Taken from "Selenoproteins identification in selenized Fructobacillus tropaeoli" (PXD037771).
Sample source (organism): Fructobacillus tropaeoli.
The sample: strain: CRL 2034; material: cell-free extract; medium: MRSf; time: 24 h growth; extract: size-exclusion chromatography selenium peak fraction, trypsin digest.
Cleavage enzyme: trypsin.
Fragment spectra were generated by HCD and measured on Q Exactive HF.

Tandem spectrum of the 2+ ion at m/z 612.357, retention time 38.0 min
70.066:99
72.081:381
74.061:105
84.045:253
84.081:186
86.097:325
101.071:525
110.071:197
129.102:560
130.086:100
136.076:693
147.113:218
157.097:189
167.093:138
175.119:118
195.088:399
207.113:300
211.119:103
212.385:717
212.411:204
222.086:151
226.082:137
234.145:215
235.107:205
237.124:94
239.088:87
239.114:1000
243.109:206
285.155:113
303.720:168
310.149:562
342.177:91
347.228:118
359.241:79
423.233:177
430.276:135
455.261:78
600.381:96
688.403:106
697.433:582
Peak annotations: 147.113 = y1+ +K, 234.145 = y2+ +S, 347.228 = y3+ +L, 688.403 = y7+, 239.114 = b2+ +TH, 310.149 = b3+ +A, 423.233 = b4+ +I, 129.102 = y1-H2O+, 130.086 = y1-NH3+, 74.061 = a1+, 211.119 = a2+, 243.109 = internal GGQ, 285.155 = internal GQV, 342.177 = internal GGQV, 72.081 = immonium V, 84.045 = immonium Q-NH3, 84.081 = immonium K-NH3, 86.097 = immonium L/I, 101.071 = immonium Q, 110.071 = immonium H
Top candidate: THAILGGQVLSK
Assignment confidence: high, 99%
Modified residues: none | Elemental formula: C54H94N16O16 | Monoisotopic mass: 1222.7034 Da | Bonds covered: 7 of 11 | Observed mass: 1222.699 Da | Residues the ladder does not order: T1-H2, G6-V9